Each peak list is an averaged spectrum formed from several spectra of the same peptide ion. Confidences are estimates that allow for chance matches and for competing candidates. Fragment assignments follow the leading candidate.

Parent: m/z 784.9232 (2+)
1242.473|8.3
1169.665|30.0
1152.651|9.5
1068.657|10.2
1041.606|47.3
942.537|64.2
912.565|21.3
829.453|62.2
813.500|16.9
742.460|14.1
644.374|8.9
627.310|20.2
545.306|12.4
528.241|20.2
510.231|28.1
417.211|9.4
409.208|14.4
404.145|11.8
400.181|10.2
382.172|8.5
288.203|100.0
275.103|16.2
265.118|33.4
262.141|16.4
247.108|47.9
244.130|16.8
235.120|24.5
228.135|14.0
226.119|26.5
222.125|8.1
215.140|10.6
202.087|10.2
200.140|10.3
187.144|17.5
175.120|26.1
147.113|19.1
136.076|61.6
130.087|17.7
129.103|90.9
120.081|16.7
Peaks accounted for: y2 (288.203) | y9 (942.537) | y8 (829.453) | y10 (1041.606) | y11 (1169.665) | b5-H2O (510.231) | y1 (175.120) | b5 (528.241) | b6 (627.310) | QV internal (228.135) | y5 (545.306) | QV-CO internal (200.140) | b4 (400.181) | y6 (644.374) | b4-H2O (382.172)
Candidate: GADK[+27.9949]QVIGQVAADLR, probability 0.60; else [+27.9949]-GADKQVIGQVAADLR, probability 0.35
Same sequence; the site is what is uncertain.
Protein match: Large ribosomal subunit protein uL6 (rplF, P0AG55)
Protein positions: 135-149

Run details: The sample is from Escherichia coli. Fragmentation: HCD.